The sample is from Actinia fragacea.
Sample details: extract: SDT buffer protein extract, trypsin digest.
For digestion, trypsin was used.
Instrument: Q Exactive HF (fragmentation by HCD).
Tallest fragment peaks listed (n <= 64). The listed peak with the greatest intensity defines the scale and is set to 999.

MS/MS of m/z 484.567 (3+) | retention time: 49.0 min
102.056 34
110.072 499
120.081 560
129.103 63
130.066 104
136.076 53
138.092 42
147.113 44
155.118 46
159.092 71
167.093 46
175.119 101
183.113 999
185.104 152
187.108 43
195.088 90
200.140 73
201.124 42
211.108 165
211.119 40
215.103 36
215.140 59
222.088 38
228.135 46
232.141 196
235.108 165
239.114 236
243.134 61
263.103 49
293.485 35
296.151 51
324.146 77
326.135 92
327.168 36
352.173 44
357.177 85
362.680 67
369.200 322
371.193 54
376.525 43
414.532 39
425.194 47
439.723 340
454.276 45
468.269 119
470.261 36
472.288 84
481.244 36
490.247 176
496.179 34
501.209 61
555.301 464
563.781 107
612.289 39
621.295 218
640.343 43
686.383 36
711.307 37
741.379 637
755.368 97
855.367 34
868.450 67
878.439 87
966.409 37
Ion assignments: y(1) +R 175.119; y(2) +G 232.141; y(3) +H 369.200; y(3)++ 185.104; y(4) +V 468.269; y(5) +S 555.301; y(6) +W 741.379; y(6)++ 371.193; y(7) +H 878.439; y(7)++ 439.723; y(8)++ +T 490.247; y(9)++ +F 563.781; y(10)++ +D 621.295; y(10)+++ 414.532; b(2) +[Gln->pyro-Glu]-QV 211.108; b(3) +D 326.135; b(6) +FTH 711.307; y(3)-NH3 352.173; y(6)-NH3++ 362.680; y(8)-H2O++ 481.244; y(10)-H2O++ 612.289; b(8)-H2O 966.409; a(2) 183.113; HG-CO internal 167.093; SV internal 187.108; HG internal 195.088; TH-CO internal 211.119; VD internal 215.103; DF-CO internal 235.108; TH internal 239.114; DF internal 263.103; HW-CO internal 296.151; HW internal 324.146; THW internal 425.194; DFTH internal 501.209; imm. H 110.072; imm. F 120.081; imm. W 159.092
Best hit: [Gln->pyro-Glu]-QVDFTHWSVHGR - confident
PTMs: cyclisation to pyroglutamate on the N-terminus; Formula: C66H90N20O18; Intensity explained: 83%; Bonds covered: 10 of 11; Source protein: Uncharacterized protein LOC116294985 (LOC116294985, A0A6P8I0Y9); Position in protein: 898-909; Stretches of unproven order: Q1-V2